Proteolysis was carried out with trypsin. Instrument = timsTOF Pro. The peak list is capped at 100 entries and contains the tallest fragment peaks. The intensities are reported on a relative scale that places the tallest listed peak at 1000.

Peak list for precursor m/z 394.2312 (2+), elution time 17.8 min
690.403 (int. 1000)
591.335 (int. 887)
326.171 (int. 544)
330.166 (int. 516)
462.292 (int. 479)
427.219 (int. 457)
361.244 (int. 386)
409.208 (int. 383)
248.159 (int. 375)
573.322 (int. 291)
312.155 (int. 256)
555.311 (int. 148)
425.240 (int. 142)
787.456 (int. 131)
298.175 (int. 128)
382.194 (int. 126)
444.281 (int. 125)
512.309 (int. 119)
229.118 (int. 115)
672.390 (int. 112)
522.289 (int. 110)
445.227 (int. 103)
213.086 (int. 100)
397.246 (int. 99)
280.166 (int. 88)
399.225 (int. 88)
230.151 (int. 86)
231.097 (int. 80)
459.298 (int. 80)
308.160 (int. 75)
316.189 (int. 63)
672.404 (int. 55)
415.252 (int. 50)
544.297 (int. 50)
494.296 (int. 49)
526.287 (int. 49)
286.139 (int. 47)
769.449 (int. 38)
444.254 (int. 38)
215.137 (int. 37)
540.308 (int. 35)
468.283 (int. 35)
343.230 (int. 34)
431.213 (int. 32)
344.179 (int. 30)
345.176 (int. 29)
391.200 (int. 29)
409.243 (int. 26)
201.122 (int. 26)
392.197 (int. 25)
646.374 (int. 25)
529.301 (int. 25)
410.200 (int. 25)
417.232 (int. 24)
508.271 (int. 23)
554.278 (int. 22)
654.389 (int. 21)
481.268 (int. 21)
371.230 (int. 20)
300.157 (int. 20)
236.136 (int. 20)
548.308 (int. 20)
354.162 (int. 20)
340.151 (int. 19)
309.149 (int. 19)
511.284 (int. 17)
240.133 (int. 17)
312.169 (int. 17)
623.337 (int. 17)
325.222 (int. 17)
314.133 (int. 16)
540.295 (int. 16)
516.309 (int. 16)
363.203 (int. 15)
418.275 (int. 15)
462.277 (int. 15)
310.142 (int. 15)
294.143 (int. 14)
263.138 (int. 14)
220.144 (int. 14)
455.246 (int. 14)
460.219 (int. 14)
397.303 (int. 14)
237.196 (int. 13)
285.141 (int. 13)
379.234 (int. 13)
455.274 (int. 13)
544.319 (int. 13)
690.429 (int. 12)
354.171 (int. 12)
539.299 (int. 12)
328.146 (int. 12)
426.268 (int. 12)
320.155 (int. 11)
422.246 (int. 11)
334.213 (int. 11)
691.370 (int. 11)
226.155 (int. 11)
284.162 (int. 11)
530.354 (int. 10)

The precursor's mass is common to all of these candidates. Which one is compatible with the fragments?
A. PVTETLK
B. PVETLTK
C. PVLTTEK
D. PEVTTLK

The answer is B, PVETLTK.

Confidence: high, 99%
Interpreted peaks: y6 690.403; y5 591.335; b3 326.171; internal VET 330.166; y4 462.292; b4 427.219; y3 361.244; b4-H2O 409.208; y2 248.159; y5-H2O 573.322; internal VET-H2O 312.155; precursor 787.456; a3 298.175; y4-H2O 444.281; a5 512.309; internal VE 229.118; y6-H2O 672.390; b5-H2O 522.289; internal ETLT 445.227; internal ET-H2O 213.086; a4 399.225; y2-H2O 230.151; internal ET 231.097; b3-H2O 308.160; internal TLT 316.189; b5 540.308; y3-H2O 343.230; internal ETL 344.179; internal VE-CO 201.122; b6-H2O 623.337